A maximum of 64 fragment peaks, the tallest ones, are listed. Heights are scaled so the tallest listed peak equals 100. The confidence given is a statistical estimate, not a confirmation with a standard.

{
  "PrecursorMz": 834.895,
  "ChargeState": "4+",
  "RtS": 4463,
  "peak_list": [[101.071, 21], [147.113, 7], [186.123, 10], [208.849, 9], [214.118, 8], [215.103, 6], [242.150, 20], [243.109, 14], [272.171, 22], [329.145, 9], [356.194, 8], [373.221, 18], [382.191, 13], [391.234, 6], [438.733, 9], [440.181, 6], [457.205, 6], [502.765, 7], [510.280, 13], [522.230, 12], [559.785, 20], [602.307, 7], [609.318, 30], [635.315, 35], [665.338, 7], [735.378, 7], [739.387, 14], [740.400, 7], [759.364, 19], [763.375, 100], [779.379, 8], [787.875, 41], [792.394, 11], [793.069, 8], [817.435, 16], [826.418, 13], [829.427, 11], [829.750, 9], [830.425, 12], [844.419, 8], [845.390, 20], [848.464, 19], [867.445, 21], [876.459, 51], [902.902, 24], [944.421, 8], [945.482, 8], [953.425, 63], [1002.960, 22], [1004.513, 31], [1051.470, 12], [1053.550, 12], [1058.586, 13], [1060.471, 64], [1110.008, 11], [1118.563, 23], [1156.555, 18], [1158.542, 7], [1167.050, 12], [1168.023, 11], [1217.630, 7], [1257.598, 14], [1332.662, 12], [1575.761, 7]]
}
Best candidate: RDYSLQIQNVDVTDDGPYTCSVQTQHTPR, probability 99%
Modified residues: none
Molecular formula: C140H218N42O51S
Calculated monoisotopic mass: 3335.5477 Da
Bonds covered: 21 of 28
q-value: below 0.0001
Observed mass: 3335.551 Da
Residues the ladder does not order: R1-S4, P17-Y18, S21-V22, T24-Q25, P28-R29
Assignments: 763.375 [b6], 1060.471 [y19(2+)], 953.425 [y17(2+)], 876.459 [b7], 787.875 [y14(2+)], 635.315 [b5], 1004.513 [b8], 609.318 [b10(2+)], 902.902 [y16(2+)], 1118.563 [b9], 272.171 [y2], 1002.960 [y18(2+)], 867.445 [y7], 101.071 [imm. Q], 559.785 [b9(2+)], 845.390 [y15(2+)], 242.150 [int. LQ], 848.464 [a7], 759.364 [y13(2+)], 1156.555 [y10], 373.221 [y3], 1257.598 [y11], 243.109 [int. QN], 739.387 [y6], 510.280 [y4], 382.191 [b6(2+)], 1332.662 [b11], 522.230 [b4], 1051.470 [y19-H2O(2+)], 1053.550 [y9], 1110.008 [y20(2+)], 186.123 [int. NV-CO], 438.733 [b7(2+)], 329.145 [int. NVD], 944.421 [y17-H2O(2+)], 356.194 [y3-NH3], 214.118 [int. NV], 502.765 [b8(2+)], 1217.630 [b10], 735.378 [a6], 215.103 [int. VD], 457.205 [int. QNVD]

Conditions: Species sampled: Mus musculus. Conditions of this sample: strain: C57BL/10J; extract: SDS lysate, MED FASP LysC and trypsin digest. Protease used: trypsin. Instrument: Q Exactive HF (fragmentation by HCD).